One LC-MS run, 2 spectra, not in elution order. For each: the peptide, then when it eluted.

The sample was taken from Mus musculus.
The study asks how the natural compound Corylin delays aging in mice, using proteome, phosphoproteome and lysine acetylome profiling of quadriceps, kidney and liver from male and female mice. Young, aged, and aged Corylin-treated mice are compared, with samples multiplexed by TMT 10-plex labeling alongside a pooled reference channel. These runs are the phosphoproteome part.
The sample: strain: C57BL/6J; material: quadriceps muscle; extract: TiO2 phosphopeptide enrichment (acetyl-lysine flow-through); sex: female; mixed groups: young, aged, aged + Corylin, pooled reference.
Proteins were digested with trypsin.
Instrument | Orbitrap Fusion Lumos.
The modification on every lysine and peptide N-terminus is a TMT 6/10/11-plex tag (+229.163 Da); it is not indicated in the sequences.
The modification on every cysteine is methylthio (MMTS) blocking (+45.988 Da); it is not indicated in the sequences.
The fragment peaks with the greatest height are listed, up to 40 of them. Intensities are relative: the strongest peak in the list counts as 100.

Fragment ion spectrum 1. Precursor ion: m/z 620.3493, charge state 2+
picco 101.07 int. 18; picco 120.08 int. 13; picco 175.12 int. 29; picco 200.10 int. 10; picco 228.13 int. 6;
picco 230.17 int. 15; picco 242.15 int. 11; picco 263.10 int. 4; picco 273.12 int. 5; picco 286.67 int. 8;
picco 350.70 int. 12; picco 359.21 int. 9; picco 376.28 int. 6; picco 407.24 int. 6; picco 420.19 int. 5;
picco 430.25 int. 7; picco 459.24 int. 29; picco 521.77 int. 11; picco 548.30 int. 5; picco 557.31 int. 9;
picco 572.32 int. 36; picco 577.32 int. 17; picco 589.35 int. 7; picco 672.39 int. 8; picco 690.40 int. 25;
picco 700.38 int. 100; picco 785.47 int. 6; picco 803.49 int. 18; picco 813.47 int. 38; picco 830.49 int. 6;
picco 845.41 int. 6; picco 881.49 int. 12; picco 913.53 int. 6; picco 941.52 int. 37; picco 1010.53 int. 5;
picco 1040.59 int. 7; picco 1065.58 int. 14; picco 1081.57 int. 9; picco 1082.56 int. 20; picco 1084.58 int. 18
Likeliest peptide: EAFLLFDR, 99%
Fragment ions: 120.08 [Imm-F]; 175.12 [y1]; 230.17 [cleaved tag]; 273.12 [y2-NH3]; 359.21 [b1]; 420.19 [y3-NH3]; 430.25 [b2]; 577.32 [b3]; 672.39 [b4-H2O]; 690.40 [b4]; 785.47 [b5-H2O]; 803.49 [b5]; 881.49 [y7]; 1065.58 [b7]
tR = 70.7 min

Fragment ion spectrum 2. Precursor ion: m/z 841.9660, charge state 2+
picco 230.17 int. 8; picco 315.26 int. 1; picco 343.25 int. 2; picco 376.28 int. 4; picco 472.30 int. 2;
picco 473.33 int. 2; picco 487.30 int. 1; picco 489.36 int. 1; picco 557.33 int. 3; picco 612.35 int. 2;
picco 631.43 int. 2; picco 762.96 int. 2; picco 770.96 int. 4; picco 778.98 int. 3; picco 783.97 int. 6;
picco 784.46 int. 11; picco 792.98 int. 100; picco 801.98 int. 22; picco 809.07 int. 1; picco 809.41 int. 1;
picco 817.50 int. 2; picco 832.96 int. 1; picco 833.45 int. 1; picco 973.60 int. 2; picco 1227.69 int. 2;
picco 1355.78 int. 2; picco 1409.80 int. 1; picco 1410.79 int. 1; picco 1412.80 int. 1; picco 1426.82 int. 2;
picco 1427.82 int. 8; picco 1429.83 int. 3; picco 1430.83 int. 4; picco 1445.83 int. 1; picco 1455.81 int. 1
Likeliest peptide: IEGT[Phospho]RGEAALK, 99%
Fragment ions: 230.17 [cleaved tag]; 315.26 [a1]; 343.25 [b1]; 376.28 [y1]; 472.30 [b2]; 487.30 [y7 2+]; 489.36 [y2]; 557.33 [y9-H3PO4 2+]; 612.35 [b4-H3PO4]; 631.43 [y4]; 792.98 [prec-H3PO4 2+]; 817.50 [y6]; 832.96 [prec-H2O 2+]; 833.45 [prec-NH3 2+]; 973.60 [y7]
tR = 37.8 min